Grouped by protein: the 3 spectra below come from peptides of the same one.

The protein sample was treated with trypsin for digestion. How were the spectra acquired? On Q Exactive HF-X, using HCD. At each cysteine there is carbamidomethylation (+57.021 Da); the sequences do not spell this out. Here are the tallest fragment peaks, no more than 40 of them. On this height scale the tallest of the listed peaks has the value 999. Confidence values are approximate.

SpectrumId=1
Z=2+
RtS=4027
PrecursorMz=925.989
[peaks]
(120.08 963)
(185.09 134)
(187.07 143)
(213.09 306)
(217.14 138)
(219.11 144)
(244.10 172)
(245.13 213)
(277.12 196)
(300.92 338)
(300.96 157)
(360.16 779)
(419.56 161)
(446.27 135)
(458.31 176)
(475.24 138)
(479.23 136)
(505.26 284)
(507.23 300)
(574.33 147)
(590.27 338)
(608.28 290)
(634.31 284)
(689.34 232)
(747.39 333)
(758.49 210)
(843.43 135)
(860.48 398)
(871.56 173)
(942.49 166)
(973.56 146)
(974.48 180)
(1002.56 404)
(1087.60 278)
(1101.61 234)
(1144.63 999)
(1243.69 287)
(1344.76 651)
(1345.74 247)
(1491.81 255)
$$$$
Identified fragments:
120.08  imm. F
185.09  a2
187.07  int(EG)
213.09  b2
217.14  int(PF-CO)
245.13  int(PF)
360.16  b3
479.23  a4
505.26  y4
507.23  b4
590.27  b5-H2O
608.28  b5
634.31  y5
689.34  b6-H2O
747.39  y6
843.43  y7-NH3
860.48  y7
973.56  y8
974.48  b9-NH3
1087.60  y9
1144.63  y10
1243.69  y11
1344.76  y12
1491.81  y13
What it could be: {"DPFFTVGNLIIEGCLR": "99%"}

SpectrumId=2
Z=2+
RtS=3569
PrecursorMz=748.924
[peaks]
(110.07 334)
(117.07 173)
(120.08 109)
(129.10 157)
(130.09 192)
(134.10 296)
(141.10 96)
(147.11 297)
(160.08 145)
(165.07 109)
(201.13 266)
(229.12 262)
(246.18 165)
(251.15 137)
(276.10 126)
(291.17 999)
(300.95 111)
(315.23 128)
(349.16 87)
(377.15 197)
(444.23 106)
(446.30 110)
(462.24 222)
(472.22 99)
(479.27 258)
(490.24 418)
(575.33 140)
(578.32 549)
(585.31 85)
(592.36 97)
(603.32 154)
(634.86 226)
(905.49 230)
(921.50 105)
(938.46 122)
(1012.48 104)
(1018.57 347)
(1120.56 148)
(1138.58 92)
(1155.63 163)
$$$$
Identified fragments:
110.07  imm. H
129.10  y1-H2O
130.09  y1-NH3
147.11  y1
201.13  a2
229.12  b2
246.18  y2
251.15  int(LH)
446.30  y4
479.27  b4
578.32  y10 2+
592.36  b5
634.86  y11 2+
905.49  y8
938.46  b8
1018.57  y9
1120.56  b10-H2O
1155.63  y10
What it could be: {"DILHLDCALSLVK": "99%"}

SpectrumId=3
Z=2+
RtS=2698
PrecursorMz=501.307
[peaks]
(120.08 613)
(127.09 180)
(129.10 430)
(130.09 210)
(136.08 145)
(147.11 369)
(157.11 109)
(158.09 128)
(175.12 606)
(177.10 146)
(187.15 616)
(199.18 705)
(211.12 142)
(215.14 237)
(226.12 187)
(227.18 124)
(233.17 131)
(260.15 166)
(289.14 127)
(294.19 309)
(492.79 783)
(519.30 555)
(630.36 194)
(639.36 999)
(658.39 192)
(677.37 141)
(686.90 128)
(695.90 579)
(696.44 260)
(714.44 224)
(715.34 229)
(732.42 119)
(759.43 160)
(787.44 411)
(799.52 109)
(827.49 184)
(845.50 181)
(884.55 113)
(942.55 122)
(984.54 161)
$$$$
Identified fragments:
157.11  y1-H2O
158.09  y1-NH3
175.12  y1
289.14  y2-NH3
492.79  prec-NH3 2+
696.44  b6
732.42  y6
827.49  b7
845.50  y7
What it could be: {"RLEILAMR": "99%"}
Looks chimeric with: IIARPYLGTPGAFK [z=3] - y1 147.11, b2 227.18, y2 294.19, y5 519.30, y7 677.37, b6 714.44, b8 884.55

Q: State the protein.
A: Arginine deiminase family protein (RAK27_03465, A0AAW9K1S5, Carnobacterium maltaromaticum).

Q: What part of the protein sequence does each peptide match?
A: DPFFTVGNLIIEGCLR (112-127), RLEILAMR (132-139), DILHLDCALSLVK (221-233).

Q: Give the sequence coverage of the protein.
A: Out of 328 residues, 37; that is 11%.